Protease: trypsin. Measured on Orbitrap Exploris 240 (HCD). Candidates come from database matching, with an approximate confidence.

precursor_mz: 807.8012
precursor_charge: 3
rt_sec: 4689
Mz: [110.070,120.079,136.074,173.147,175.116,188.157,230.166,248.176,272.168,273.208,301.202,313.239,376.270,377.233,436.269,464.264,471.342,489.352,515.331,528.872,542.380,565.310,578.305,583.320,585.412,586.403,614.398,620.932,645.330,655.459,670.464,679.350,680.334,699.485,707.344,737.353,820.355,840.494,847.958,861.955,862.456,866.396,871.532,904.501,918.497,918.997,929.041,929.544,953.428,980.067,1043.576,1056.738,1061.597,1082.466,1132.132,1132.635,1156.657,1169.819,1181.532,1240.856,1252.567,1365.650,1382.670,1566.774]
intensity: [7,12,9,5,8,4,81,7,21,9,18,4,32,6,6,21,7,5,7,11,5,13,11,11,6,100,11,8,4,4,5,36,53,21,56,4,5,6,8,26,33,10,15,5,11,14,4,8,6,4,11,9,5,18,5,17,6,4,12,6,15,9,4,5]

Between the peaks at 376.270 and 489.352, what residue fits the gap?
The residue matching the gap of 113.082 is leucine or isoleucine (L/I), residue mass 113.084.

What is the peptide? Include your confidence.
(tmt)-AYTN(deam)GESEVAIK(tmt)IPIK(tmt)
Match probability: 99%
Lower-ranked matches: none in contention

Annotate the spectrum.
586.40 y3, 230.17 intact tag, 680.33 b4, 862.46 b12++ iso1, 376.27 y1, 861.96 b12++, 699.49 y4, 464.26 b2, 1082.47 b8, 301.20 b1, 871.53 y12++, 1252.57 b10, 919.00 b13++ iso1, 565.31 b3, 1181.53 b9, 918.50 b13++, 528.87 y5++, 866.40 b6, 136.07 immonium Y, 273.21 a1, 1365.65 b11, 1056.74 y5, 620.93 y7++, 471.34 y2-H2O, 585.41 y6++, 436.27 a2, 1240.86 y7, 953.43 b7, 670.46 y8++, 489.35 y2, 542.38 int(AIK(tmt)), 737.35 b5, 655.46 int(AIK(tmt)I), 1169.82 y6, 929.04 y13++

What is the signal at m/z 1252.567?
The signal at m/z 1252.567 is annotated b10: the first 10 residues (AYTNGESEVA), charge 1+.

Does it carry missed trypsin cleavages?
Cleavage did not occur after K12; the total is 1.

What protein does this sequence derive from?
Sodium/potassium/calcium exchanger 3 (Slc24a3, Q99PD7), residues 362 to 377.